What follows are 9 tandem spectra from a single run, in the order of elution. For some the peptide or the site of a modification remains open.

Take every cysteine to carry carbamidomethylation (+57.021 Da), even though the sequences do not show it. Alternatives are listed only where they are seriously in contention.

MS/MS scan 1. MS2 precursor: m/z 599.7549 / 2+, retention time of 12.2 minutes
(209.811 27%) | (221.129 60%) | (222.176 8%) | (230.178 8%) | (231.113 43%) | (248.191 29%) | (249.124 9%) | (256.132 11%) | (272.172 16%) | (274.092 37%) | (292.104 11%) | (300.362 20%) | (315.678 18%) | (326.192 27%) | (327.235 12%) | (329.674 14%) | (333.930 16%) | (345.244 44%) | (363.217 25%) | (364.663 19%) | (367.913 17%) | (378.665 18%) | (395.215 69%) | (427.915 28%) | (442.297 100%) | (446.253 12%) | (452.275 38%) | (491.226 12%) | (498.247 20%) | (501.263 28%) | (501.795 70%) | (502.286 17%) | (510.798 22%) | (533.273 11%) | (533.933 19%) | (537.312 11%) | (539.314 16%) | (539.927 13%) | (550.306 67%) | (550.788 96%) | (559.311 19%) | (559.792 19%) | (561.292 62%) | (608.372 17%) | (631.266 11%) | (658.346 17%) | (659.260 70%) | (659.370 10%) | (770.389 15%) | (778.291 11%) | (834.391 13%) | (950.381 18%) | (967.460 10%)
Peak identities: 363.217 y3 +PDK(+4.03) | 631.266 y5 +ST(+79.97) | 778.291 y6 +M(+15.99) | 950.381 y8 +AT | 249.124 b2 +FT | 446.253 y4-98 | 231.113 b2-18 | 221.129 a2
Call: FTATM(+15.99)ST(+79.97)PDK(+4.03)
Assignment confidence: 0.50
Other contenders: FTATM(+15.99)S(+79.97)TPDK(+4.03) (confidence 0.10)
Localization is not certain.

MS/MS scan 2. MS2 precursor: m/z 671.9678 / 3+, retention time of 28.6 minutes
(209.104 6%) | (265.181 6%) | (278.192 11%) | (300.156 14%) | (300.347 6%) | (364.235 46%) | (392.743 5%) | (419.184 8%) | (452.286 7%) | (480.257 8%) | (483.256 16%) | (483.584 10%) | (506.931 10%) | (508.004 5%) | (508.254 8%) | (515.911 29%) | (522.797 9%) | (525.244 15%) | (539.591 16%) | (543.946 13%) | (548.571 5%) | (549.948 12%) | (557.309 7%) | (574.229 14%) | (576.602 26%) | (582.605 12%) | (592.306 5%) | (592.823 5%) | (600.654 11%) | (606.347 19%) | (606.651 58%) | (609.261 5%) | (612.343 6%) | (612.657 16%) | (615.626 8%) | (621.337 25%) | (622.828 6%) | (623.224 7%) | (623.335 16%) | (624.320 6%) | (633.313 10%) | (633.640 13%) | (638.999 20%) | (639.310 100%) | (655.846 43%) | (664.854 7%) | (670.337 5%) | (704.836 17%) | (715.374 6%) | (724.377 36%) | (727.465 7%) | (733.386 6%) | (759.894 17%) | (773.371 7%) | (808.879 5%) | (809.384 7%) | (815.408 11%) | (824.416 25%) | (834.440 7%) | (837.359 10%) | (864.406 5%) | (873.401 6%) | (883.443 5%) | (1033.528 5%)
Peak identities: 278.192 y2 +PR(+6.02) | 727.465 y6 | 364.235 y6^2+ | 522.797 y9^2+ +TTD | 300.156 b3 +AVE | 508.254 b5 +AH | 557.309 y10-98^2+ | 592.823 y11-98^2+ | 621.337 y12-98^2+ | 704.836 y13-98^2+ | 773.371 y14-98^2+ | 808.879 y15-98^2+ | 873.401 y16-98^2+ | 480.257 a5 | 639.310 p-98^3+ | 809.384 y15-98^2+ M+1
Call: AVEAHS(+79.97)GAS(+79.97)TTDSSLR(+6.02)PR(+6.02)
Assignment confidence: 0.90
Explained intensity: 31%; Backbone bonds with an ion: 5 of 17; Protein: Sphingosine 1-phosphate receptor 4 (S1PR4, O95977); Protein positions: 341-358

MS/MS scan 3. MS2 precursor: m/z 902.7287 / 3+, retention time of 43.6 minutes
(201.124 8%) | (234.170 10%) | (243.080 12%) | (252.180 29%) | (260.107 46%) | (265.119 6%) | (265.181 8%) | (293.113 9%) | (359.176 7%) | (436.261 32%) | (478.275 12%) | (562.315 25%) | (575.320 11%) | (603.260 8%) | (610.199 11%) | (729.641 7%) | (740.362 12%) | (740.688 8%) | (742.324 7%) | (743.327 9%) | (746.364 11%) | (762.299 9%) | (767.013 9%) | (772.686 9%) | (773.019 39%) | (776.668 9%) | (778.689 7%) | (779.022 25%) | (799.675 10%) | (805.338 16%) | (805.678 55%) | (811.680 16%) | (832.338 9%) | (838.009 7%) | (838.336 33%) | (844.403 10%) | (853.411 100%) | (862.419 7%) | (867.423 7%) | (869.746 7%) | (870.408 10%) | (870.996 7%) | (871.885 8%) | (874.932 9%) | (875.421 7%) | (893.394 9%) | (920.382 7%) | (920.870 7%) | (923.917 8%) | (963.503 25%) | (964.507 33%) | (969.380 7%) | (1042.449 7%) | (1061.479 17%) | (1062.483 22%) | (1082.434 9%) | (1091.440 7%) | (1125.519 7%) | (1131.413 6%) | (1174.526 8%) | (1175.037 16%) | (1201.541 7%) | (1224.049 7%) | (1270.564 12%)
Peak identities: 265.181 y2 +NK(+4.03) | 562.315 y5 +PAE | 743.327 y6 +T(+79.97) | 923.917 y15^2+ | 1224.049 y20^2+ | 260.107 b2 +MQ | 359.176 b3 +V | 874.932 y15-98^2+ | 1125.519 y19-98^2+ | 243.080 b2-17
Call: MQVDQEEPHVEEQQQQT(+79.97)PAENK(+4.03)
Assignment confidence: 0.90
Explained intensity: 15%; Backbone bonds with an ion: 6 of 21; Protein: Heat shock 70 kDa protein 4 (HSPA4, P34932); Protein positions: 522-543

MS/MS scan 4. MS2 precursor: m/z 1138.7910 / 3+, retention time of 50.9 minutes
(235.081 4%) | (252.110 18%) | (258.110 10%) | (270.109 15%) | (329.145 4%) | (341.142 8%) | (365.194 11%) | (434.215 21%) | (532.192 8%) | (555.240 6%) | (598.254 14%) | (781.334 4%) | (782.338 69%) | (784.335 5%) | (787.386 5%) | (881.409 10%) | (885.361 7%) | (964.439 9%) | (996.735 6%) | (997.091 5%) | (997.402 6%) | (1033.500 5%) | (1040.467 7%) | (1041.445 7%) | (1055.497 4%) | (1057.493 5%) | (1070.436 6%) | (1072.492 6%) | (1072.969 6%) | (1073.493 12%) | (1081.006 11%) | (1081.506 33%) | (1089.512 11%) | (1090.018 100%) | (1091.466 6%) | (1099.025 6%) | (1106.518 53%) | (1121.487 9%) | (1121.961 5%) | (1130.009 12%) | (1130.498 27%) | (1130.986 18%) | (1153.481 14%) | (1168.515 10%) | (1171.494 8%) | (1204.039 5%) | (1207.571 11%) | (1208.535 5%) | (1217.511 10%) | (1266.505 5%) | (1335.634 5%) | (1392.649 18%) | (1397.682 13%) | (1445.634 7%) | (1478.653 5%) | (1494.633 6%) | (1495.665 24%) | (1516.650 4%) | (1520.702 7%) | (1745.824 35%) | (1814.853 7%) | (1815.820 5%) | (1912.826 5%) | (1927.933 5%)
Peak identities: 784.335 y6 | 1033.500 y8 +SR(+6.02) | 1266.505 y21^2+ | 258.110 b3 +GAE | 329.145 b4 +A | 555.240 b6 +PE | 1217.511 y21-98^2+ | 1494.633 y26-98^2+ | 1091.466 b11-18
Call: GAEAPEQEAPEEALGHSSCS(+79.97)S(+79.97)PSR(+6.02)DCQAER(+6.02)
Assignment confidence: 0.15
Other contenders: GAEAPEQEAPEEALGHS(+79.97)SCSS(+79.97)PSR(+6.02)DCQAER(+6.02) (confidence 0.10); GAEAPEQEAPEEALGHSS(+79.97)CSS(+79.97)PSR(+6.02)DCQAER(+6.02) (confidence 0.10); GAEAPEQEAPEEALGHSSCSS(+79.97)PS(+79.97)R(+6.02)DCQAER(+6.02) (confidence 0.05)
Localization is not certain.

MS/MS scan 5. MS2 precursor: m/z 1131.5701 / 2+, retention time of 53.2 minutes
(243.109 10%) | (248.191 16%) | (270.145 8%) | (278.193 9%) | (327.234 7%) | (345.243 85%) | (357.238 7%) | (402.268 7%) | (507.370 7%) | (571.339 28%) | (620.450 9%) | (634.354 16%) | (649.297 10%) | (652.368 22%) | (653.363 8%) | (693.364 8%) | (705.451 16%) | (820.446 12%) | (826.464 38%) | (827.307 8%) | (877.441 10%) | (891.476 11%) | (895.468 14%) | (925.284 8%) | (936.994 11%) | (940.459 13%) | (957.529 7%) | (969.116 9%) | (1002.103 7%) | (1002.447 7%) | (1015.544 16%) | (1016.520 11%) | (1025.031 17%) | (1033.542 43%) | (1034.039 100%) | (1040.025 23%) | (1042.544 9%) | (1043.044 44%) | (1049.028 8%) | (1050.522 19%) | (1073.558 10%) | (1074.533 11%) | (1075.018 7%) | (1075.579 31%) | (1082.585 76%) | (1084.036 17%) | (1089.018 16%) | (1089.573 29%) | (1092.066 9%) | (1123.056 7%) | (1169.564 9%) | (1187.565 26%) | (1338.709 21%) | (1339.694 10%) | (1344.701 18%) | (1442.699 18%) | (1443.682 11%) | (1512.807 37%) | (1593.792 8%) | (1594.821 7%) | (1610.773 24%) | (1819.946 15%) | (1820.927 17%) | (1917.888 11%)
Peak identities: 248.191 y2 +PK(+4.03) | 345.243 y3 +P | 571.339 y5 +PE | 826.464 y8 +PSA | 1187.565 y11 +PPS(+79.97) | 1442.699 y14 +PSA | 1610.773 y16 +PA | 940.459 y19^2+ +PTA | 652.368 b6 | 820.446 b8 +PA | 1075.579 b11 +PSA | 1917.888 b19 | 327.234 y3-18 | 895.468 y9-98 | 1089.573 y11-98 | 1169.564 y11-18 | 1344.701 y14-98 | 1512.807 y16-98 | 891.476 y19-98^2+ | 957.529 y20-98^2+ | 634.354 b6-18 | 1338.709 b14-98 | 1819.946 b19-98 | 1082.585 p-98^2+ | 1123.056 p-17^2+ | 270.145 internal PTA
Call: YSK(+4.03)PTAPAPSAPPS(+79.97)PSAPEPPK(+4.03)
Assignment confidence: 0.90
Explained intensity: 52%; Backbone bonds with an ion: 8 of 21; Protein: Protein AF-17 (MLLT6, P55198); Protein positions: 369-390

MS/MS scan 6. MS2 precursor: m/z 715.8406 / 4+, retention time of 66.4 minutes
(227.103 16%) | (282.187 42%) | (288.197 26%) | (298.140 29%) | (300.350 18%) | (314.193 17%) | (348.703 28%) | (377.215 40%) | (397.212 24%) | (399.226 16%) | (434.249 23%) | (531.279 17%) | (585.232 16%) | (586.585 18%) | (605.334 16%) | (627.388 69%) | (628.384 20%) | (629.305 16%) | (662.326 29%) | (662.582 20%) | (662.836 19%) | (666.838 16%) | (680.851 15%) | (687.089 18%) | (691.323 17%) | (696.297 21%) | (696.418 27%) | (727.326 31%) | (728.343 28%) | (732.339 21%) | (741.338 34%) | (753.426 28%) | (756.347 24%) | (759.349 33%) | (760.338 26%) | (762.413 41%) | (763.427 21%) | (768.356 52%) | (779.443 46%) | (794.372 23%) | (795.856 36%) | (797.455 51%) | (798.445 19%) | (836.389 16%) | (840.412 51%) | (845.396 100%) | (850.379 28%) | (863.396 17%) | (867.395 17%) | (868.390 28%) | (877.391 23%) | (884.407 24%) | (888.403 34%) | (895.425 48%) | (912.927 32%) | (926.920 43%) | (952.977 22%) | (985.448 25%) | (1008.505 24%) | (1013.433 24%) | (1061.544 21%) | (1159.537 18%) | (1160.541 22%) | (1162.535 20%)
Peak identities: 288.197 y2 +HK(+4.03) | 627.388 y5 +PEL | 314.193 y5^2+ | 794.372 y6 +S(+79.97) | 895.425 y7 +T | 1008.505 y8 +L | 1160.541 y21^2+ | 397.212 b4 | 727.326 b8 | 840.412 b9 +L | 768.356 b16^2+ | 845.396 b18^2+ +PG | 926.920 b19^2+ +Y | 348.703 y6-98^2+ | 797.455 y7-98 | 399.226 y7-98^2+ | 759.349 b16-18^2+ | 836.389 b18-18^2+ | 298.140 internal PAE
Call: VPAEGSEGLPESHSGTPGYLTS(+79.97)PELHK(+4.03)
Assignment confidence: 0.90
Explained intensity: 39%; Backbone bonds with an ion: 11 of 26; Protein: Ectopic P granules protein 5 homolog (EPG5, Q9HCE0); Protein positions: 1372-1398

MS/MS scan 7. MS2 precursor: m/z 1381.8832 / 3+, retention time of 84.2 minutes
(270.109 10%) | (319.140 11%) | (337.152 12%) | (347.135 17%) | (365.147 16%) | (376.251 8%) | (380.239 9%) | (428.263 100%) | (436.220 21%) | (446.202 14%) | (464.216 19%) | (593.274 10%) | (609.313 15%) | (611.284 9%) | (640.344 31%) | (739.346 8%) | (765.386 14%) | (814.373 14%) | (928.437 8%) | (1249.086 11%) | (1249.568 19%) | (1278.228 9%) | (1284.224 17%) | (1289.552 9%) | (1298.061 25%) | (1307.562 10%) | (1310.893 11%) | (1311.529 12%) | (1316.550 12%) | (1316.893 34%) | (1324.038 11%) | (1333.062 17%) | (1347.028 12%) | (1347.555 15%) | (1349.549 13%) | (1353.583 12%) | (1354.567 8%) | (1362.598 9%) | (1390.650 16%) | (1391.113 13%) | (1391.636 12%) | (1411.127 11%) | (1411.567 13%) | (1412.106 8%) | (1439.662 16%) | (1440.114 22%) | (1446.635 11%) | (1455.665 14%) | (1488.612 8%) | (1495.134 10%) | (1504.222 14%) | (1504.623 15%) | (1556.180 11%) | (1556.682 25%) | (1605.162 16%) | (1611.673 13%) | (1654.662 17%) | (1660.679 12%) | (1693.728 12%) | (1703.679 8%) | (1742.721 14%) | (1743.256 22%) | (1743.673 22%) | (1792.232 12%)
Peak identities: 428.263 y4 | 640.344 y6 +PD | 365.147 b4 | 464.216 b5 +V | 611.284 b6 +F | 739.346 b7 +Q | 609.313 y12-98^2+ | 814.373 y16-98^2+ | 928.437 y18-98^2+ | 1411.567 y26-98^2+ | 1488.612 y28-98^2+ | 347.135 b4-18 | 446.202 b5-18 | 593.274 b6-18 | 1703.679 b32-98^2+ | 337.152 a4 | 436.220 a5 | 270.109 internal PDG
Call: GGSYVFQSDEGPEPEAEES(+79.97)DLDS(+79.97)GSVHS(+79.97)ASGRPDGPVR
Assignment confidence: 0.25
Other contenders: GGSYVFQSDEGPEPEAEES(+79.97)DLDSGS(+79.97)VHS(+79.97)ASGRPDGPVR (confidence 0.20); GGSYVFQSDEGPEPEAEES(+79.97)DLDS(+79.97)GSVHSAS(+79.97)GRPDGPVR (confidence 0.20); GGSYVFQSDEGPEPEAEES(+79.97)DLDSGS(+79.97)VHSAS(+79.97)GRPDGPVR (confidence 0.15)
Localization is not certain.

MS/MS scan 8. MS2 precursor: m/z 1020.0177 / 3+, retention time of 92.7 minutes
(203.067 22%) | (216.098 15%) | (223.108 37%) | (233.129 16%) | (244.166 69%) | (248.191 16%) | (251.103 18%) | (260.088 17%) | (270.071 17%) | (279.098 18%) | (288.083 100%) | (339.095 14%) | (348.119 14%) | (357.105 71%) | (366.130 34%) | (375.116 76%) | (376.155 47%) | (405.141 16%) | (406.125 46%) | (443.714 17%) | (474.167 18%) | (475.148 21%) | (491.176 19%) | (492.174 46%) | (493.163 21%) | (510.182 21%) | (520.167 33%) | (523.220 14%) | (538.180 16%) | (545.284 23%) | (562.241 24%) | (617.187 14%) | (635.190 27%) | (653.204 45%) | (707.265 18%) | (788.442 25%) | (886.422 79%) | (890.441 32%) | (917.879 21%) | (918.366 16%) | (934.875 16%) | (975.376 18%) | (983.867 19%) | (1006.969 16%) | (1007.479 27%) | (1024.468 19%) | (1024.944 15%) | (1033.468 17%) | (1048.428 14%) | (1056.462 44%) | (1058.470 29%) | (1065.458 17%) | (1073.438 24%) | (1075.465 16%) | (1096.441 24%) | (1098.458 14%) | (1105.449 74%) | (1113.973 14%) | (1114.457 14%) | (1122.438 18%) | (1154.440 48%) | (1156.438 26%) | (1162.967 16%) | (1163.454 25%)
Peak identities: 244.166 y2 +PK | 562.241 y4 +HT(+79.97) | 886.422 y7 +PQV | 443.714 y7^2+ | 288.083 b3 +DGD | 375.116 b4 +S | 538.180 b5 +Y | 653.204 b6 +D | 788.442 y7-98 | 1154.440 y18-98^2+ | 270.071 b3-18 | 357.105 b4-18 | 520.167 b5-18 | 635.190 b6-18 | 260.088 a3 | 510.182 a5 | 348.119 internal DSY-18 | 366.130 internal DSY | 491.176 internal DPYD | 523.220 internal PYDF
Call: DGDSYDPYDFS(+79.97)DT(+79.97)EEEM(+15.99)PQVHT(+79.97)PK
Assignment confidence: 0.45
Other contenders: DGDSYDPY(+79.97)DFS(+79.97)DTEEEM(+15.99)PQVHT(+79.97)PK (confidence 0.25); DGDSYDPY(+79.97)DFSDT(+79.97)EEEM(+15.99)PQVHT(+79.97)PK (confidence 0.15)
Localization is not certain.
Protein: DNA replication licensing factor MCM3 (MCM3, P25205); Protein positions: 701-724

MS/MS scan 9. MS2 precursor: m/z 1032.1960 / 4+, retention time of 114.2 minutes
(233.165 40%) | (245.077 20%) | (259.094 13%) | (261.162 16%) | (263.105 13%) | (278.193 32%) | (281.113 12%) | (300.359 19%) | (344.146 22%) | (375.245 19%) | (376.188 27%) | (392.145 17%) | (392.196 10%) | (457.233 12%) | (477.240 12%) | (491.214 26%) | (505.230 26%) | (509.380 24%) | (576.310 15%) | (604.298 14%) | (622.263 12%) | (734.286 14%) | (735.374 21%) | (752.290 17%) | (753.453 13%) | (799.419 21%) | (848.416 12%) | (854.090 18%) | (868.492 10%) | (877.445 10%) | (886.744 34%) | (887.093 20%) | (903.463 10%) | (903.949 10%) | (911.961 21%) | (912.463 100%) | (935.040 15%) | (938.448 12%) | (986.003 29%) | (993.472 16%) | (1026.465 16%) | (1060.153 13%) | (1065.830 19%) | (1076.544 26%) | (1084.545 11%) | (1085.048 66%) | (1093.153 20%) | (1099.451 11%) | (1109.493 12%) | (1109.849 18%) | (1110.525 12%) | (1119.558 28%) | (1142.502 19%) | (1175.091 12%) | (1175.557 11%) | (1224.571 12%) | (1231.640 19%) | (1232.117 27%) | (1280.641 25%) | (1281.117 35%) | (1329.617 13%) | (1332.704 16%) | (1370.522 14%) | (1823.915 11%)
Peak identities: 278.193 y2 +PR(+6.02) | 509.380 y4 +K(+4.03)V | 753.453 y6 +ED | 868.492 y7 +D | 1231.640 y10 +SLY | 1332.704 y11 +T | 735.374 y12^2+ +H | 799.419 y14^2+ +AG | 1823.915 y16 +PE | 912.463 y16^2+ | 986.003 y17^2+ +F | 1085.048 y19^2+ +PT | 1281.117 y22^2+ +PQS(+79.97) | 1329.617 y23^2+ +P | 886.744 y23^3+ | 261.162 b2 +IF | 376.188 b3 +D | 505.230 b4 +E | 604.298 b5 +V | 1099.451 b9 | 903.463 y16-18^2+ | 903.949 y16-17^2+ | 1076.544 y19-17^2+ | 1119.558 y20-98^2+ | 1232.117 y22-98^2+ | 1280.641 y23-98^2+ | 1370.522 b12-98 | 233.165 a2 | 245.077 internal DE | 263.105 internal FD | 344.146 internal DEV | 392.145 internal FDE | 491.214 internal FDEV
Call: IFDEVMGCFSDS(+79.97)PPQS(+79.97)PTFPEAGHTSLYDEDK(+4.03)VPR(+6.02)
Assignment confidence: 0.80
Other contenders: IFDEVMGCFS(+79.97)DSPPQS(+79.97)PTFPEAGHTSLYDEDK(+4.03)VPR(+6.02) (confidence 0.20)
Localization is not certain.
Protein: Acetyl-CoA carboxylase 1 (ACACA, Q13085); Protein positions: 1248-1282

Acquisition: Biological source: Homo sapiens. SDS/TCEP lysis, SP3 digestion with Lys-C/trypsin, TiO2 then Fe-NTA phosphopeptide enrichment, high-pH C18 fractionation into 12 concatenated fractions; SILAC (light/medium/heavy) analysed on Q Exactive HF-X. Sample conditions: strain: Jurkat (CD22BBz CAR clone) co-incubated with NALM6; material: cells; time: 15 min co-incubation; extract: phosphopeptides (TiO2 and Fe-NTA enrichment); fraction: high pH fraction 6. The proteins had been digested by trypsin. Fragment spectra were generated by HCD and measured on Q Exactive HF-X.